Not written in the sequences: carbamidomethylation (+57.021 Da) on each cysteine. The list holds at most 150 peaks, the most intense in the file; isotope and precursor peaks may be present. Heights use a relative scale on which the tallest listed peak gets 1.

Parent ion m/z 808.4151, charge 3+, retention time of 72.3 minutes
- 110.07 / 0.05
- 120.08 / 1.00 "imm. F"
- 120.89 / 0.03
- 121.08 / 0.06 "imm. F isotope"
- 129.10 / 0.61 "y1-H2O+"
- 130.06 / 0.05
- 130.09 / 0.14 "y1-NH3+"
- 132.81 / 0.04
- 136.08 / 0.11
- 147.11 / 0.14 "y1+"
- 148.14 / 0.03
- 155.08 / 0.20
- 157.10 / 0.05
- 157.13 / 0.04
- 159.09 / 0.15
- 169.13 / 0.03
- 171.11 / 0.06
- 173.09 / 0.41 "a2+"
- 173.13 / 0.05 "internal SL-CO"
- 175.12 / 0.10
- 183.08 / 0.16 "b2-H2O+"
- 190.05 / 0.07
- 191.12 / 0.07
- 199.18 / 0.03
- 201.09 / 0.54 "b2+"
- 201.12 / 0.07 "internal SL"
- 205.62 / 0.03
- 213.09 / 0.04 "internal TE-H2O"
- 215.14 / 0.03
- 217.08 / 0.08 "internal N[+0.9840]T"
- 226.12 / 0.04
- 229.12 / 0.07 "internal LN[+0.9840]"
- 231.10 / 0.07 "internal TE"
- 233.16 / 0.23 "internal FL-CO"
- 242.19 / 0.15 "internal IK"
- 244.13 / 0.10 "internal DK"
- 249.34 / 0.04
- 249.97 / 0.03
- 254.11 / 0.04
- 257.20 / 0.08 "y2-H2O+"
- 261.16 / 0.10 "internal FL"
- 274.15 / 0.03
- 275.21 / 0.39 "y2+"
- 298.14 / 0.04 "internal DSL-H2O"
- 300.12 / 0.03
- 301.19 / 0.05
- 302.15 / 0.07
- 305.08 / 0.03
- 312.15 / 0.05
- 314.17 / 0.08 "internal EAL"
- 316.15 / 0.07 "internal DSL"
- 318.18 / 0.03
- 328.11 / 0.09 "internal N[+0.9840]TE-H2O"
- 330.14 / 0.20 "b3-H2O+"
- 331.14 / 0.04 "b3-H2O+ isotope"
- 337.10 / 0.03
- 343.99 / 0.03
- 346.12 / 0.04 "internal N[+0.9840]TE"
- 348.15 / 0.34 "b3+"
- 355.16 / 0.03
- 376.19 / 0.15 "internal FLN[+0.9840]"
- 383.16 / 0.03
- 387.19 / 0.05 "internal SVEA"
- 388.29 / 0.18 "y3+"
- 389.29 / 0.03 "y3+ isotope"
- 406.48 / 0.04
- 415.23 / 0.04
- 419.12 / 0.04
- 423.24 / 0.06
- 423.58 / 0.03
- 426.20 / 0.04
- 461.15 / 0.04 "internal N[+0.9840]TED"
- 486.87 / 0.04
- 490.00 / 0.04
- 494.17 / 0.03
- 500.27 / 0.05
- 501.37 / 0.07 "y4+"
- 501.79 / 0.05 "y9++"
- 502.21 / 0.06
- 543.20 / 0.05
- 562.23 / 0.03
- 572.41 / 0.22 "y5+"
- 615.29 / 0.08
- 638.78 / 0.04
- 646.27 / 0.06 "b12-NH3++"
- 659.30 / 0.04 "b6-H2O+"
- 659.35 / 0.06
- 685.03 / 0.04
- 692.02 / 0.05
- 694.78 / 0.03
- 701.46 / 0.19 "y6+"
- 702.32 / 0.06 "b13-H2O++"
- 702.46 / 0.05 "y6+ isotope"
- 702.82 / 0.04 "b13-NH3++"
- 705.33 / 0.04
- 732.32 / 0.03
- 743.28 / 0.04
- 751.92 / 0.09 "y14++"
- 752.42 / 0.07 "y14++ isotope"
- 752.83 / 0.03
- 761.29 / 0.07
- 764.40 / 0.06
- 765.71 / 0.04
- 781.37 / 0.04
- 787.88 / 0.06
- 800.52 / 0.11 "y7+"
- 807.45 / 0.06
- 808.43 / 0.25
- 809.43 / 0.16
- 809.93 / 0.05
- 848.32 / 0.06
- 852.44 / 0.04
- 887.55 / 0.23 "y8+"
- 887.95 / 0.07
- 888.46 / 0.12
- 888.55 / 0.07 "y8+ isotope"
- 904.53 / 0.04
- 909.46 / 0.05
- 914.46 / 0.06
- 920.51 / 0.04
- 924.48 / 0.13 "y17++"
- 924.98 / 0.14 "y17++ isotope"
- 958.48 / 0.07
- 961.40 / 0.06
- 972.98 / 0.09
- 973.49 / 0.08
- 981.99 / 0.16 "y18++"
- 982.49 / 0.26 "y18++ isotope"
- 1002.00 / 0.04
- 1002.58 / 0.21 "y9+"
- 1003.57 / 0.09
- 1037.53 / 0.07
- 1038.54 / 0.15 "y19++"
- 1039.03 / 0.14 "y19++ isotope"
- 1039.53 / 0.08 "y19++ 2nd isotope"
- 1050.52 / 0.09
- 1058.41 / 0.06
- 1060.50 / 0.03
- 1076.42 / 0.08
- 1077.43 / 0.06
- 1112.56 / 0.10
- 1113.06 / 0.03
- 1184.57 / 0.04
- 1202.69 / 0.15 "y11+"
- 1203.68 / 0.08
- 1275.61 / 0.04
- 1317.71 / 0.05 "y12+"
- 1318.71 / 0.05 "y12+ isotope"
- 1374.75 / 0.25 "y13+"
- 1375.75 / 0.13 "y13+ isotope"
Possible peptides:
- EAFLN[+0.9840]TEDKGDSLDSVEALIKK (prob. 85%)
Chemical formula: C105H171N25O40 | Monoisotopic mass: 2422.2115 Da | Explained intensity: 64% | Cleavages seen: 17 of 21 | From protein: Spectrin alpha chain, non-erythrocytic 1 (SPTAN1, Q13813) | Protein positions: 1465-1486 | Species: Homo sapiens | Measured neutral mass: 2422.223 Da | Residues the ladder does not order: E1-A2, T6-D8, S12-L13

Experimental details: The sample was taken from Homo sapiens. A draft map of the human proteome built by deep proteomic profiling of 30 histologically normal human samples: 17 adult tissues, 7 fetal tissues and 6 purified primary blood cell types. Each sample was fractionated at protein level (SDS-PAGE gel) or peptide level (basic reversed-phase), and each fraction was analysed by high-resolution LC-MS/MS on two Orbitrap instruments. Sample conditions: clinical group: histologically normal; time: adult; material: spinal cord; extract: basic reversed-phase peptide fractionation; method: basic reversed-phase fractionation, LTQ Orbitrap Elite; fraction: 05. The proteins underwent trypsin digestion. Dissociation method: HCD.